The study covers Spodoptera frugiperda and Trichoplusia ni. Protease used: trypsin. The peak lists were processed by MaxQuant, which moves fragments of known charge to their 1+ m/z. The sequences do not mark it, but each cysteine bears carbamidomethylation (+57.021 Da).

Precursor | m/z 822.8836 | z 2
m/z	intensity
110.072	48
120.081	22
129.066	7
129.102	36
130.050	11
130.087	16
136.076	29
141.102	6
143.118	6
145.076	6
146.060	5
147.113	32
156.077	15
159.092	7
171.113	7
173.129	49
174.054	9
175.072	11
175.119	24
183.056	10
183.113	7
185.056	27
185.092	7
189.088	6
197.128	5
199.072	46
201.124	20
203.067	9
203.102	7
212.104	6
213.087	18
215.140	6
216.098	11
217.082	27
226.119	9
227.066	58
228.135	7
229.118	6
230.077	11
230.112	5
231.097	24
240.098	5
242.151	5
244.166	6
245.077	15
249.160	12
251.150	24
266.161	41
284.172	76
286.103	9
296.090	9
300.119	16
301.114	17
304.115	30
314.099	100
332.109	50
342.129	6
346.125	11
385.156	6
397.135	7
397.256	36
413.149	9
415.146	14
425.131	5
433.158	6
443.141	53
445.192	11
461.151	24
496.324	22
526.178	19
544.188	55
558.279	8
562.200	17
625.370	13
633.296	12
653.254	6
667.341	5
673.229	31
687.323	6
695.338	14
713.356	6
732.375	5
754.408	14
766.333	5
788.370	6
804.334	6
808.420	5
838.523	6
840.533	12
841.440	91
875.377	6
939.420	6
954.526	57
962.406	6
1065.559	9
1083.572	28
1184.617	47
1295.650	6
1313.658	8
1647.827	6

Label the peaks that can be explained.
110.072  Imm-H
129.102  y(1)-H2O
130.050  b(1)
130.087  y(1)-NH3
147.113  y(1)
173.129  int(IS-CO)
175.072  int(DS-CO)
183.113  int(IS-H2O)
185.056  int(DS-H2O)
201.124  int(IS)
203.067  int(DS)
203.102  int(ET-CO)
213.087  int(ET-H2O)
217.082  a(2)
227.066  b(2)-H2O
229.118  int(EV)
231.097  int(ET)
245.077  b(2)
251.150  int(LH)
266.161  y(2)-H2O
284.172  y(2)
304.115  a(3)
314.099  b(3)-H2O
332.109  b(3)
346.125  int(SEE)
397.256  y(3)
433.158  a(4)
443.141  b(4)-H2O
445.192  int(SEEV)
461.151  b(4)
496.324  y(4)
544.188  b(5)-H2O
562.200  b(5)
625.370  y(5)
673.229  b(6)-H2O
754.408  y(6)
841.440  y(7)
954.526  y(8)
1065.559  y(9)-H2O
1083.572  y(9)
1184.617  y(10)
1295.650  y(11)-H2O
1313.658  y(11)

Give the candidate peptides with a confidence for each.
1. [Acetyl]-SDSETEISEEVLHK, confident, 99%

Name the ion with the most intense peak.
m/z 314.099 is due to b(3)-H2O, that is, the first 3 residues (SDS), charge 1+ after loss of water.

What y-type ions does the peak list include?
y1, y2, y3, y4, y5, y6, y7, y8, y9, y10 and y11.

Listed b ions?
b1, b2, b3, b4 and b5.

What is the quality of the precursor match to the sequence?
Calculated m/z 822.8836 implies an error of 0.0 ppm.